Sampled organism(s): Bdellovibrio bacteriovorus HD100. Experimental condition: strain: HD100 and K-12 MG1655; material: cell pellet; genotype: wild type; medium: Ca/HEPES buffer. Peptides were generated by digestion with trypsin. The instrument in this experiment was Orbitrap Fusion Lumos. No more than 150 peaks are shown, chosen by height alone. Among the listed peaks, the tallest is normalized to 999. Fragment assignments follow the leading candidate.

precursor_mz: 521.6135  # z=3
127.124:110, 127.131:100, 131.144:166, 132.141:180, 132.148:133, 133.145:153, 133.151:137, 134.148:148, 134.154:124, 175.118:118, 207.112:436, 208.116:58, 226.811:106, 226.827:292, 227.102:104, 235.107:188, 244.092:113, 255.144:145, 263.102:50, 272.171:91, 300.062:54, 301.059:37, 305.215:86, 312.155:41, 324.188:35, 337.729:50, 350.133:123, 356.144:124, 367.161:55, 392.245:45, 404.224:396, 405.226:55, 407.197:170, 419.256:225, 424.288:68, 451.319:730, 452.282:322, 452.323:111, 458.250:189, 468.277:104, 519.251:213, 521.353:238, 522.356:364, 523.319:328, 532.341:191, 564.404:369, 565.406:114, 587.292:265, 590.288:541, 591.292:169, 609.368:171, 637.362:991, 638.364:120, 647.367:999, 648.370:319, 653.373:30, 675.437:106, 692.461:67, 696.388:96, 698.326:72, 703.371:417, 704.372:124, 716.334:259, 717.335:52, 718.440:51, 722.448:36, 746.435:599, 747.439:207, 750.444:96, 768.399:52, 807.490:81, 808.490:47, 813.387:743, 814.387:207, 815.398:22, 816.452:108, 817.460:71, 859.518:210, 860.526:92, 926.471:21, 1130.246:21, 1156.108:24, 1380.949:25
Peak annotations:
m/z 175.118: y1
m/z 272.171: y2
m/z 458.250: y3
m/z 587.292: y4
m/z 716.334: y5
m/z 813.387: y6
m/z 407.197: y6++
m/z 926.471: y7
m/z 452.282: b1
m/z 523.319: b2
m/z 637.362: b3
m/z 750.444: b4
m/z 255.144: y2-NH3
m/z 698.326: y5-H2O
m/z 424.288: a1
m/z 609.368: a3
m/z 722.448: a4
m/z 356.144: internal PEE
m/z 305.215: cleaved tag
m/z 127.124: tag reporter
m/z 127.131: tag reporter
m/z 131.144: tag reporter
m/z 132.141: tag reporter
m/z 132.148: tag reporter
m/z 133.145: tag reporter
m/z 133.151: tag reporter
m/z 134.148: tag reporter
m/z 134.154: tag reporter
m/z 638.364: b3 isotope
m/z 717.335: y5 isotope
m/z 814.387: y6 isotope
Matches:
* (tmtpro)-FANLPEEWPR, 0.99
Modifications: a TMTpro tag on the N-terminus
Theoretical neutral mass: 1561.8214 Da
Explained intensity: 39%
Source protein: Uncharacterized protein (Bd3757, Q6MH08)
Observed mass: 1561.819 Da
Order not shown by the fragments: none
Likely co-fragmented peptide: (tmtpro)-NIDVLIADTAGR (3+, m/z 521.30): y4 404.224, y5 519.251, b2 532.341, y6 590.288, b3 647.367, y7 703.371, b4 746.435, y8 816.452, b5 859.518